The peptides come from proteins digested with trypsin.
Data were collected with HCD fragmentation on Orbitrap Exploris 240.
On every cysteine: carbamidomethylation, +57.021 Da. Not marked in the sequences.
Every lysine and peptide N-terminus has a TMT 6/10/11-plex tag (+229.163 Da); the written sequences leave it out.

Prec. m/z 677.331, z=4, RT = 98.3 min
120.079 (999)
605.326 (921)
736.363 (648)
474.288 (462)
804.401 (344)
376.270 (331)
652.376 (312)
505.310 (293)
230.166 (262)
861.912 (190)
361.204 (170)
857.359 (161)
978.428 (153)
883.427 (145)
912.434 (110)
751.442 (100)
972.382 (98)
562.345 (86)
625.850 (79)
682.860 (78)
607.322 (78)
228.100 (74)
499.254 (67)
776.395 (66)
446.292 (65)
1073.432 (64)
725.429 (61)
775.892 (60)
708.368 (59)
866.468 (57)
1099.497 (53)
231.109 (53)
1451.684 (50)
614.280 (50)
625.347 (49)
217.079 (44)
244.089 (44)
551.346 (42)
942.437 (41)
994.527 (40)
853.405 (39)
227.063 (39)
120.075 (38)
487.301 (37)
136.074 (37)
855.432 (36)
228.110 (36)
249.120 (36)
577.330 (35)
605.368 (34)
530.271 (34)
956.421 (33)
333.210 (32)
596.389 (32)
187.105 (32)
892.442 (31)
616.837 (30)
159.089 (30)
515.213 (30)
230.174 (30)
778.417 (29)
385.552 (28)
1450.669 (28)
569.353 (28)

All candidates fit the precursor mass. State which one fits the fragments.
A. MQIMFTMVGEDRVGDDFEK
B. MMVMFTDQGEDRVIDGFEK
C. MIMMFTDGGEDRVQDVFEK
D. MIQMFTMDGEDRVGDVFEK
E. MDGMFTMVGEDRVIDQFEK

MIMMFTDGGEDRVQDVFEK, option C.

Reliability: near certain, 99%
What each peak is: 120.08 = immonium F, 605.33 = b3+, 736.36 = b4+, 474.29 = b2+, 804.40 = y12++, 376.27 = y1+, 652.38 = y3+, 505.31 = y2+, 230.17 = tag ion, 861.91 = y13++, 361.20 = b1+, 978.43 = b15++, 883.43 = b5+, 912.43 = y14++, 751.44 = y4+, 682.86 = y9++, 499.25 = internal DRVQ, 776.40 = y11++ iso1, 446.29 = a2+, 775.89 = y11++, 708.37 = a4+, 866.47 = y5+, 1099.50 = b7+, 231.11 = internal FT-H2O, 625.35 = y8++, 217.08 = internal TD, 244.09 = internal QD, 994.53 = y6+, 853.41 = y13-NH3++, 487.30 = y2-H2O+, 855.43 = a5+, 249.12 = internal FT, 577.33 = a3+, 333.21 = a1+, 616.84 = y8-NH3++